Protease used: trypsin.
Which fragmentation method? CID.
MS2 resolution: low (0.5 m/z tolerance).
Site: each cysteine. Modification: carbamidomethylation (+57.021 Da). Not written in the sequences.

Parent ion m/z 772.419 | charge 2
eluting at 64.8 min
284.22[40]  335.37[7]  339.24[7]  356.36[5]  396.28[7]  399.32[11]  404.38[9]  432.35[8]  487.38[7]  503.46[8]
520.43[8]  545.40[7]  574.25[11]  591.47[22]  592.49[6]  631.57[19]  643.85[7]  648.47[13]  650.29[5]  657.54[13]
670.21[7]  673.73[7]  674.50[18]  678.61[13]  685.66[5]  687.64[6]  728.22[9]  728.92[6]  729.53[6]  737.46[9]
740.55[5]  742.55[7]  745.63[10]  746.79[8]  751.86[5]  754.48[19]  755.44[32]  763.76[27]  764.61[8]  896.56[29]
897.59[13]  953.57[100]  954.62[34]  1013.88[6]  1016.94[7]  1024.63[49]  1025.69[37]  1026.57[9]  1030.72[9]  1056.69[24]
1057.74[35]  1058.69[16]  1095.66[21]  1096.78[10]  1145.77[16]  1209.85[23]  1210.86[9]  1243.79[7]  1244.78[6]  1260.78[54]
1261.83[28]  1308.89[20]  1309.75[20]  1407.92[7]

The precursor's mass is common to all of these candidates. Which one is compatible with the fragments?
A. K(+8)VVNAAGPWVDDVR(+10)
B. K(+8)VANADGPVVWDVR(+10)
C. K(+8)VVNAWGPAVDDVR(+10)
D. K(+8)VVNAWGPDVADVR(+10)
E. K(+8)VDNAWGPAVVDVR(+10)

The answer is A. b and y ions matched: 17 for A, 6 for B, 13 for C, 12 for D and 6 for E.

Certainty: 0.99
Peaks accounted for: [(284.22, "y2"), (335.37, "b3"), (399.32, "y3"), (432.35, "b4-NH3"), (503.46, "b5-NH3"), (520.43, "b5"), (591.47, "b6"), (592.49, "b6 isotope"), (631.57, "b7-NH3"), (648.47, "b7"), (745.63, "b8"), (763.76, "precursor-H2O++"), (896.56, "y7"), (897.59, "y7 isotope"), (953.57, "y8"), (954.62, "y8 isotope"), (1024.63, "y9"), (1025.69, "y9 isotope"), (1030.72, "b10"), (1095.66, "y10"), (1096.78, "y10 isotope"), (1145.77, "b11"), (1209.85, "y11"), (1210.86, "y11 isotope"), (1243.79, "b12-NH3"), (1244.78, "b12-NH3 isotope"), (1260.78, "b12"), (1261.83, "b12 isotope"), (1308.89, "y12"), (1309.75, "y12 isotope"), (1407.92, "y13")]